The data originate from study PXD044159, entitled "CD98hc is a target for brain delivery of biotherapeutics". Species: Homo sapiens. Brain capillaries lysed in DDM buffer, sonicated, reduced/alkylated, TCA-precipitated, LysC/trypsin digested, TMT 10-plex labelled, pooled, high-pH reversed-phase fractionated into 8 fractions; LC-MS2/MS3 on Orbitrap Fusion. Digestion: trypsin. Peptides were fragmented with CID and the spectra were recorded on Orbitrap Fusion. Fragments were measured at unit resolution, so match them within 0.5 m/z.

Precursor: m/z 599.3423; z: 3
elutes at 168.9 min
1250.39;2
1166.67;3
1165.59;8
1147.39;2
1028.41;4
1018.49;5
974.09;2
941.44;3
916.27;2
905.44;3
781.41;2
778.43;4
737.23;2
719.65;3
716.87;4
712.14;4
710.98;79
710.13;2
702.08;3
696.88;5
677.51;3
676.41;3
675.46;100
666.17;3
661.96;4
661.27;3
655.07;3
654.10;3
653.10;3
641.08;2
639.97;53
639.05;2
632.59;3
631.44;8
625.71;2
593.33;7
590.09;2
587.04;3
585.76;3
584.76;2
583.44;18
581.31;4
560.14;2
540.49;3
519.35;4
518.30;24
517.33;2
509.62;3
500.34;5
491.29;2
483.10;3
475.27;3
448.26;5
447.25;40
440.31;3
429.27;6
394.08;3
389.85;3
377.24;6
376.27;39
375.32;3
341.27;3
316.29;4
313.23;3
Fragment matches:
| m/z | ion |
|---|---|
| 376.27 | y1 |
| 377.24 | y1 M+1 |
| 429.27 | y2-H2O |
| 447.25 | y2 |
| 448.26 | y2 M+1 |
| 500.34 | y3-H2O |
| 518.30 | y3 |
| 519.35 | y3 M+1 |
| 583.44 | b10(2+) |
| 631.44 | y4 |
| 632.59 | y4 M+1 |
| 639.97 | b11(2+) |
| 675.46 | b12(2+) or b6 |
| 710.98 | b13(2+) |
| 778.43 | y5 |
| 905.44 | b8 |
| 1018.49 | b9 |
| 1165.59 | b10 |
| 1166.67 | b10 M+1 |
Putative peptide: HLVDPIDDLFLAAK[+229.1629], secure, 99%
Mods: a TMT 6/10/11-plex tag on K14
Theoretical neutral mass: 1795.0083 Da
Bonds covered: 6 of 13
Species: Homo sapiens
Observed mass: 1795.005 Da